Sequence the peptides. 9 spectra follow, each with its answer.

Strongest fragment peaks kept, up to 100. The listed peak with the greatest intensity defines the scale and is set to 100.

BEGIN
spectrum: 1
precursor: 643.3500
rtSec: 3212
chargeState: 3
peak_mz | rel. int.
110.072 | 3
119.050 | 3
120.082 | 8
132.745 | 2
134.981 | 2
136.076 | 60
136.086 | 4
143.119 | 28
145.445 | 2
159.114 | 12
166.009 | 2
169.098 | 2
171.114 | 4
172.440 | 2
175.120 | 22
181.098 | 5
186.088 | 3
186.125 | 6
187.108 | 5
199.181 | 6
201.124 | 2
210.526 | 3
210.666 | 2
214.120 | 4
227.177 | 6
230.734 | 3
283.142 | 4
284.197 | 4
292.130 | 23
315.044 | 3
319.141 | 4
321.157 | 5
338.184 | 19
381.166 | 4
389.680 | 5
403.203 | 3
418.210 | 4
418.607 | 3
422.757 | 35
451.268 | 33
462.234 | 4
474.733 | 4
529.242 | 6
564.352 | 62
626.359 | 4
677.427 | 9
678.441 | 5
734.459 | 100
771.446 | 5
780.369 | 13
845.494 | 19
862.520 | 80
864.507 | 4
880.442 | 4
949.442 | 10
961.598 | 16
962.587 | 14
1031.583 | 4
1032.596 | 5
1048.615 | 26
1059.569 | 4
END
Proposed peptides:
1) GLYQGFN[Deamidated]VSVQGIIIYR [strong]
2) GLYQ[Deamidated]GFNVSVQGIIIYR [very weak]
Localization is not certain.
Modifications: deamidation on N7 | Calculated monoisotopic mass: 1927.0203 Da | Explained intensity: 76% | Cleavages seen: 11 of 16 | Neutral mass: 1927.028 Da | Residues whose order the peaks leave open: G1-L2, Y3-Q4, G5-V8
Peak labels, taking the likeliest candidate:
120.08  imm. F
136.08  imm. Y
143.12  a2
159.11  VS-CO internal
169.10  VS-H2O internal
171.11  b2
175.12  y1
186.09  QG internal
187.11  VS internal
199.18  II-CO internal
227.18  II internal
284.20  GII internal
292.13  YQ internal
321.16  y2-NH3
338.18  y2
451.27  y3
462.23  b4
564.35  y4
677.43  y5
734.46  y6
845.49  y7-NH3
862.52  y7
949.44  b9-H2O
961.60  y8
1031.58  y9-NH3
1048.62  y9

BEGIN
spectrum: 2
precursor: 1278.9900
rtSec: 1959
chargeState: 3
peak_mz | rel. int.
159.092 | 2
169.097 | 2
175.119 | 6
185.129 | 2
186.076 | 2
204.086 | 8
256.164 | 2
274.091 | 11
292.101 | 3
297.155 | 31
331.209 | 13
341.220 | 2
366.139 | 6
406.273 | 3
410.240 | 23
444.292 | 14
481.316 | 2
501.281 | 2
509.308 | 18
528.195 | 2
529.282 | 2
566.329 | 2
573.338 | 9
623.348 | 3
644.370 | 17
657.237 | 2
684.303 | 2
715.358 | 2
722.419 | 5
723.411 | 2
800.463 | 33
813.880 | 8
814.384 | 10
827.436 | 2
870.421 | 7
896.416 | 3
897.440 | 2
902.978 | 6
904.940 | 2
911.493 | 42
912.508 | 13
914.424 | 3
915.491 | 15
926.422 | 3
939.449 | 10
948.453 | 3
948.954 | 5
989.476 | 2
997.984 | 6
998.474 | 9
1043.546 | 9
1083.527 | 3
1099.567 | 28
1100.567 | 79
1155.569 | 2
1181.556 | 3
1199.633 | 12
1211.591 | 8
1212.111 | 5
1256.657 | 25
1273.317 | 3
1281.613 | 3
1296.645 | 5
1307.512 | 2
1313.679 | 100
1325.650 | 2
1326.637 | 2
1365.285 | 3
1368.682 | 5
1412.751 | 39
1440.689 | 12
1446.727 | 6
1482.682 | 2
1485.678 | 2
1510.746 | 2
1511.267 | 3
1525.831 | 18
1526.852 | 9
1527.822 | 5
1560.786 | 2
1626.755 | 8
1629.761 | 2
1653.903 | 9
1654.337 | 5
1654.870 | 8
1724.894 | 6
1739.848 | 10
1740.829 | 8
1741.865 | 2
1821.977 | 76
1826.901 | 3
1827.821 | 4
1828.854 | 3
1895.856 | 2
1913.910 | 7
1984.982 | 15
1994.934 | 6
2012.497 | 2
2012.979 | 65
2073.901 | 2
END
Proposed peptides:
1) LAASWWVERPEDGELSSVPAQLVGGVGQDGVAELGVR selected as M+1 [strong]
Modifications: none | Calculated monoisotopic mass: 3832.9384 Da | Explained intensity: 82% | Cleavages seen: 27 of 36 | Source protein: Immunoglobulin superfamily member 8 (IGSF8, Q969P0) | Species: Homo sapiens | Neutral mass: 3833.948 Da (M+1 peak) | Residues whose order the peaks leave open: L1-A2, S4-W5, E8-R9, P10-E11, G13-E14, P19-A20, G30-V31, G35-V36
Peak labels:
159.09  imm. W
169.10  PA internal
175.12  y1
185.13  b2
256.16  b3
297.16  PAQ internal
331.21  y3
341.22  QLV internal
410.24  PAQL internal
444.29  y4
501.28  a5
509.31  PAQLV internal
528.20  PEDGE internal
529.28  b5
566.33  PAQLVG internal
573.34  y5
644.37  y6
715.36  b6
800.46  y8
813.88  b14++
814.38  b14++ iso1
827.44  y17++
870.42  b15++
902.98  y19-NH3++
904.94  b16-H2O++
911.49  y19++
915.49  y9
948.45  b17-H2O++
948.95  b17-NH3++
997.98  b18-H2O++
998.47  b18-NH3++
1043.55  y10
1083.53  y11-NH3
1099.57  b9
1100.57  y11
1199.63  y12
1211.59  b22++
1256.66  y13
1296.65  y14-NH3
1313.68  y14
1325.65  b11
1412.75  y15
1440.69  b12
1510.75  y30++
1525.83  y16
1626.76  b14
1653.90  y17
1739.85  b15
1821.98  y19
1913.91  b17
1984.98  a18
1994.93  b18-H2O
2012.98  b18

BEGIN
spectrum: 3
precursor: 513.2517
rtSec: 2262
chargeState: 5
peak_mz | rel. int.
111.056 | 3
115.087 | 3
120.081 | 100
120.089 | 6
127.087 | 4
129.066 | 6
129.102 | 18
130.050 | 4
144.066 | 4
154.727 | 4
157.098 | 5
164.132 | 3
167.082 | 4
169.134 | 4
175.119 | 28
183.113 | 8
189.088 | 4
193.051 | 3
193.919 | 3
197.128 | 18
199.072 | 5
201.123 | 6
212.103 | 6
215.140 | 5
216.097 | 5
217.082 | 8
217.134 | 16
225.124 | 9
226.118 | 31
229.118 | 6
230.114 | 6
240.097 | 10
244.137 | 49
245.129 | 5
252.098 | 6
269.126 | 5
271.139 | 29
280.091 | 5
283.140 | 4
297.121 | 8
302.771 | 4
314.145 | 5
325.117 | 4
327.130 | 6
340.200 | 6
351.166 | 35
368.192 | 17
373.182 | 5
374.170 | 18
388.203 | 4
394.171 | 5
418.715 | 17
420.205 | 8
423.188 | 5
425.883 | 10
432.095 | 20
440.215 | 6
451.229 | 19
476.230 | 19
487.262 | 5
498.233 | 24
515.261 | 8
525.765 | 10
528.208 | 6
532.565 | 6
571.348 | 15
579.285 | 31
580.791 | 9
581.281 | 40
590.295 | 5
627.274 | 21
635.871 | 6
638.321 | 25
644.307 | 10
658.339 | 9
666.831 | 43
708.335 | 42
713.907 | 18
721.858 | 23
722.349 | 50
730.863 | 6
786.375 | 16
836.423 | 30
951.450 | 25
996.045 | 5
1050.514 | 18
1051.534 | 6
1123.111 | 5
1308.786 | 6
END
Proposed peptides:
1) VGNPFELDTQQGPQVDKEQFER selected as M+1 [strong]
Modifications: none | Calculated monoisotopic mass: 2560.2194 Da | Explained intensity: 73% | Cleavages seen: 15 of 21 | Source protein: Aldehyde dehydrogenase X, mitochondrial (ALDH1B1, P30837) | Species: Homo sapiens | Neutral mass: 2561.222 Da (M+1 peak) | Residues whose order the peaks leave open: V1-G2, L7-Q10, P13-Q14, F20-E21
Peak labels:
120.08  imm. F
129.10  a2
157.10  b2
175.12  y1
189.09  DT-CO internal
199.07  DT-H2O internal
201.12  LD-CO internal
212.10  NP internal
217.08  DT internal
217.13  PF-CO internal
226.12  y3++
229.12  LD internal
230.11  TQ internal
245.13  PF internal
269.13  GNP internal
271.14  b3
283.14  QGP internal
314.15  QQG internal
340.20  a4
351.17  b4-NH3
368.19  b4
374.17  PFE internal
418.72  y6++
425.88  y10+++
440.22  PQVD internal
451.23  y3
476.23  y7++
498.23  b5-NH3
515.26  b5
525.77  y8++
579.29  y4
580.79  y9-H2O++
581.28  y9-NH3++
627.27  b6-NH3
638.32  y10++
644.31  b6
666.83  y11++
708.34  y5
721.86  y12-H2O++
722.35  y12-NH3++
730.86  y12++
786.38  y13-NH3++
836.42  y6
951.45  y7
1050.51  y8

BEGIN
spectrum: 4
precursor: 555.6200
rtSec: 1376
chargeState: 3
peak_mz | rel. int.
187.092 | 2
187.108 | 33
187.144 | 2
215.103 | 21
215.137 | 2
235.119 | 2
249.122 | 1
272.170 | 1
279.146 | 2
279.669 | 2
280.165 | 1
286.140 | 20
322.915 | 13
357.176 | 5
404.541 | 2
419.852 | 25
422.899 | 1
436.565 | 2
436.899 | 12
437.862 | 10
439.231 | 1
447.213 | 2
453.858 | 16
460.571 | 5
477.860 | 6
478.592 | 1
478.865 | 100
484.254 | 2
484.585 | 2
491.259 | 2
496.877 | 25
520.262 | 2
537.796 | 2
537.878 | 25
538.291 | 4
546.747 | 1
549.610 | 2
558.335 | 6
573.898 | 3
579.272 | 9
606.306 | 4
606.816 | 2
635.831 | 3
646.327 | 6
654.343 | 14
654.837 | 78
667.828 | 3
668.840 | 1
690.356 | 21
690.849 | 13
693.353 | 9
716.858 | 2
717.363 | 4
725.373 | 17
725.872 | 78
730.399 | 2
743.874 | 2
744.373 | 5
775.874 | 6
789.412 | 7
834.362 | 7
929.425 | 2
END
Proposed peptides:
1) DVAAPHRQ[Deamidated]PLTSSER [strong]
Modifications: deamidation on Q8 | Calculated monoisotopic mass: 1663.8278 Da | Explained intensity: 46% | Cleavages seen: 6 of 14 | Source protein: Interleukin-6 (IL6, P05231) | Species: Homo sapiens | Neutral mass: 1663.838 Da | Residues whose order the peaks leave open: D1-V2, H6-Q8, P9-L10, T11-R15
Peak labels:
187.11  a2
187.14  LT-CO internal
215.10  b2
215.14  LT internal
235.12  PH internal
286.14  b3
357.18  b4
460.57  y12+++
484.25  y13+++
484.59  y13+++ iso1
520.26  PHRQ[Deamidated] internal
549.61  precursor-H2O+++
579.27  y5
606.31  y10++
646.33  y11-NH3++
654.84  y11++
690.36  y12++
717.36  y13-NH3++
725.87  y13++
730.40  PHRQ[Deamidated]PL internal
789.41  y7

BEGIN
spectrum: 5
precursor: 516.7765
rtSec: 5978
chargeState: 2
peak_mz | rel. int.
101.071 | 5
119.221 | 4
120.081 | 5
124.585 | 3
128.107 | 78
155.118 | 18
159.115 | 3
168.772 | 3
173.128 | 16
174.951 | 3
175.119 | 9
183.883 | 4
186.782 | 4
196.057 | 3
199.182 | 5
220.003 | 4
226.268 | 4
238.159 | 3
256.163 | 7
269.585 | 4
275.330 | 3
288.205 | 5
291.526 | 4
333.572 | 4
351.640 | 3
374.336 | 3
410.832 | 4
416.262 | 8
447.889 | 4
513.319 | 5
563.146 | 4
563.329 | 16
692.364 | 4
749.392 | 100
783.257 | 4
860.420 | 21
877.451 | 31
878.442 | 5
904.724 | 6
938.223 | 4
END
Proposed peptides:
1) [Acetyl]-LQGEFQLR [very strong]
Modifications: acetylation on the N-terminus | Calculated monoisotopic mass: 1031.5400 Da | Explained intensity: 68% | Cleavages seen: 6 of 7 | Source protein: Cytoplasmic dynein 1 heavy chain 1 (DYNC1H1, Q14204) | Species: Homo sapiens | Neutral mass: 1031.538 Da | Residues whose order the peaks leave open: G3-E4
Peak labels:
101.07  imm. Q
120.08  imm. F
128.11  a1
175.12  y1
256.16  a2
288.21  y2
416.26  y3
563.33  y4
749.39  y6
860.42  y7-NH3
877.45  y7

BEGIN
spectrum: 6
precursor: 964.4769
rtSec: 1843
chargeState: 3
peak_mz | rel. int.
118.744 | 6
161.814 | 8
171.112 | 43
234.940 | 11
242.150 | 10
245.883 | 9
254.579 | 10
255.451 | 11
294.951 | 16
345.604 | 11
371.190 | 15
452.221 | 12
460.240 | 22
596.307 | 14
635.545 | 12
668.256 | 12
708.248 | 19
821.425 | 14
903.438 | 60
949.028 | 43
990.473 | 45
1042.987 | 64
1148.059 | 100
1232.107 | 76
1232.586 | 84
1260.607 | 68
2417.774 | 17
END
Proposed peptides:
1) VAAEGPAPLPTREPEQEQSPGTSTPESK selected as M+1 [strong]
Modifications: none | Calculated monoisotopic mass: 2889.3992 Da | Explained intensity: 65% | Cleavages seen: 9 of 27 | Source protein: LON peptidase N-terminal domain and RING finger protein 3 (LONRF3, Q496Y0) | Species: Homo sapiens | Neutral mass: 2890.409 Da (M+1 peak) | Residues whose order the peaks leave open: V1-A2, P6-A7, P8-L9, P10-Q18, P20-T24, P25-K28
Peak labels:
171.11  b2
242.15  b3
371.19  b4
452.22  y9++
460.24  y4
596.31  b7
903.44  y9
990.47  y10
1042.99  y19++
1148.06  y21++
1232.11  y23++
1260.61  y24++

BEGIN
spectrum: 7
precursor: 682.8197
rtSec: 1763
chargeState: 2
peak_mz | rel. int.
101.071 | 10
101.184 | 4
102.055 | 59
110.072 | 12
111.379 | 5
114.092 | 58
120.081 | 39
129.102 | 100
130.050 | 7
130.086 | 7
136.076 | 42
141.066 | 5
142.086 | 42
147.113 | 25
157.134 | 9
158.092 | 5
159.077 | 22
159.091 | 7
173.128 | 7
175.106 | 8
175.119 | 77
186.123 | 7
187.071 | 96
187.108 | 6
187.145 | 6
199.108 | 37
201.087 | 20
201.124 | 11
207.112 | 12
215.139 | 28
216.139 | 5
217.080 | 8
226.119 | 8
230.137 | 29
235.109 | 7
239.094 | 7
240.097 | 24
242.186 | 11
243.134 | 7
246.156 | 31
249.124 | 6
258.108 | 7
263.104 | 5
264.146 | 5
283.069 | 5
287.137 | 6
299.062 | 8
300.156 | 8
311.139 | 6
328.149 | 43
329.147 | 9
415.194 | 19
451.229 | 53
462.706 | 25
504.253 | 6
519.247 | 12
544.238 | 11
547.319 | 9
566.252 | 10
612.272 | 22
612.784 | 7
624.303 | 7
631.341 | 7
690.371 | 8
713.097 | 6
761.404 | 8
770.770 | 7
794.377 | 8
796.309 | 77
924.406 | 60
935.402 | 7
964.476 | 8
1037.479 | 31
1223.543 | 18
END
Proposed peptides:
1) [Acetyl]-VGELKDDDFER [very strong]
Modifications: acetylation on the N-terminus | Calculated monoisotopic mass: 1363.6256 Da | Explained intensity: 59% | Cleavages seen: 8 of 10 | Source protein: Dual specificity mitogen-activated protein kinase kinase 2 (MAP2K2, P36507) | Species: Homo sapiens | Neutral mass: 1363.625 Da | Residues whose order the peaks leave open: F9-E10
Peak labels:
102.06  imm. E
114.09  a1
120.08  imm. F
142.09  b1
158.09  y1-NH3
159.08  GE-CO internal
175.12  y1
187.07  GE internal
199.11  b2
215.14  EL-CO internal
235.11  DF-CO internal
242.19  LK internal
243.13  EL internal
263.10  DF internal
287.14  y2-NH3
300.16  a3
328.15  b3
451.23  y3
462.71  y7++
519.25  y8++
566.25  y4
612.27  y10++
796.31  y6
924.41  y7
1037.48  y8
1223.54  y10

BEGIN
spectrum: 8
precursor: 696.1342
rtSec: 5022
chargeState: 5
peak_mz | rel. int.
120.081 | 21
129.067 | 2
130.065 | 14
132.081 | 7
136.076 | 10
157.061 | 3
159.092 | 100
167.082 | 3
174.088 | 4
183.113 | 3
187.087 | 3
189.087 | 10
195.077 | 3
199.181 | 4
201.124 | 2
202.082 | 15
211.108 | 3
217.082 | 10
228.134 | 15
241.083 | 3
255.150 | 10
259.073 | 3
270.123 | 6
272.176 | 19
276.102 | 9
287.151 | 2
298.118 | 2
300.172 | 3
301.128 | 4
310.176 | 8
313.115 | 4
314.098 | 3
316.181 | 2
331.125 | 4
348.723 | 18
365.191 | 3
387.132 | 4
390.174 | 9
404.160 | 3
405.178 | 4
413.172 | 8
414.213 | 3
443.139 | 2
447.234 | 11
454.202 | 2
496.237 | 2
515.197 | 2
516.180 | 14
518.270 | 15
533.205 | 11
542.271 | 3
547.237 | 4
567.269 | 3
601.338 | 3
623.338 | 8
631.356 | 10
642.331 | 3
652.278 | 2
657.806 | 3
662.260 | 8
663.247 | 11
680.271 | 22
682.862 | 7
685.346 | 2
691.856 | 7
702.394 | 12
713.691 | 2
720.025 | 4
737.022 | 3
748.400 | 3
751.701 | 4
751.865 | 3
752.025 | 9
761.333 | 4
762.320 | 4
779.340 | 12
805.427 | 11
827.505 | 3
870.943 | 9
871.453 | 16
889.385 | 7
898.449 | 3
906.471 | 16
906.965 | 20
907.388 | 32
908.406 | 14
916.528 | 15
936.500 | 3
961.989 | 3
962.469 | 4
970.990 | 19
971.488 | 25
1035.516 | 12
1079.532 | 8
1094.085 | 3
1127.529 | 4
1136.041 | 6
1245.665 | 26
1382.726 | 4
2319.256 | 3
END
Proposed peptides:
1) QM[Oxidation]QEFVQWLNSEEAMNLHPVEFAALAHYK [very strong]
Modifications: oxidation on M2 | Calculated monoisotopic mass: 3475.6329 Da | Explained intensity: 76% | Cleavages seen: 20 of 28 | Source protein: Protein adenylyltransferase FICD (FICD, Q9BVA6) | Species: Homo sapiens | Neutral mass: 3475.635 Da | Residues whose order the peaks leave open: Q1-M2, W8-L9, N10-S11, P19-A23, Y28-K29
Peak labels:
120.08  imm. F
136.08  imm. Y
159.09  imm. W
174.09  NS-CO internal
189.09  SE-CO internal
202.08  NS internal
217.08  SE internal
228.13  VQ internal
259.07  b2-NH3
272.18  WL-CO internal
276.10  b2
300.17  WL internal
301.13  HY internal
310.18  y2
313.12  NSE-H2O internal
316.18  y5++
331.13  NSE internal
365.19  NLH internal
387.13  b3-NH3
404.16  b3
405.18  QEF internal
414.21  VQW internal
447.23  y3
496.24  MNLH internal
515.20  b4-H2O
516.18  b4-NH3
518.27  y4
533.21  b4
542.27  QWLN internal
623.34  y11++
631.36  y5
652.28  a5
662.26  b5-H2O
663.25  b5-NH3
680.27  b5
682.86  y12-H2O++
691.86  y12++
702.39  y6
748.40  y13++
761.33  b6-H2O
762.32  b6-NH3
779.34  b6
805.43  y14++
870.94  y15++
871.45  y15++ iso1
889.39  b7-H2O
906.47  y16++
906.97  y16++ iso1
907.39  b7
961.99  y17-H2O++
962.47  y17-NH3++
970.99  y17++
971.49  y17++ iso1
1035.52  y18++
1127.53  y20-NH3++
1136.04  y20++
1245.67  y11
1382.73  y12

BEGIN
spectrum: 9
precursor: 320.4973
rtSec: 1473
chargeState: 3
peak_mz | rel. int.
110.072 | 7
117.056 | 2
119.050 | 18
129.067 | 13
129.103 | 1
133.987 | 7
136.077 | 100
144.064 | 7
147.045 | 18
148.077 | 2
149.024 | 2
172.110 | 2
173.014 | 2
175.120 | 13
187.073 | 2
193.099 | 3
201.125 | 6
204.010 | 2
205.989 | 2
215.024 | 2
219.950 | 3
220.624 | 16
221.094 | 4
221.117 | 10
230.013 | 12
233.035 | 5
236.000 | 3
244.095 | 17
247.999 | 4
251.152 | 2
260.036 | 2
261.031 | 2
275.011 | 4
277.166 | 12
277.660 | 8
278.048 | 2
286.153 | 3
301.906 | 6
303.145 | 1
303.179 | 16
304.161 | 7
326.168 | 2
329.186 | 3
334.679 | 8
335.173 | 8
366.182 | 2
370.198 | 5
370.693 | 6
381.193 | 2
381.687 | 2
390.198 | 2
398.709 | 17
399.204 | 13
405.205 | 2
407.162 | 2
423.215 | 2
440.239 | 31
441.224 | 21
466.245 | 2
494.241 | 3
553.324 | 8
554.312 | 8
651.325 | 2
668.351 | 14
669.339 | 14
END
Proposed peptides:
1) YGADIHQR [very strong]
Modifications: none | Calculated monoisotopic mass: 958.4621 Da | Explained intensity: 58% | Cleavages seen: 7 of 7 | Source protein: Protein phosphatase 1 regulatory subunit 27 (PPP1R27, Q86WC6) | Species: Homo sapiens | Neutral mass: 958.470 Da | Residues whose order the peaks leave open: none
Peak labels:
110.07  imm. H
129.07  GA internal
136.08  imm. Y
175.12  y1
187.07  AD internal
193.10  a2
220.62  y3++
221.09  b2
244.10  GAD internal
251.15  IH internal
277.17  y4++
286.15  y2-NH3
303.18  y2
326.17  y5-NH3++
334.68  y5++
366.18  DIH internal
370.20  y6++
390.20  y7-NH3++
398.71  y7++
407.16  b4
423.22  y3-NH3
440.24  y3
494.24  DIHQ internal
553.32  y4
651.33  y5-NH3
668.35  y5

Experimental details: The material is from Homo sapiens. enzyme=trypsin. Fragmentation was done with HCD.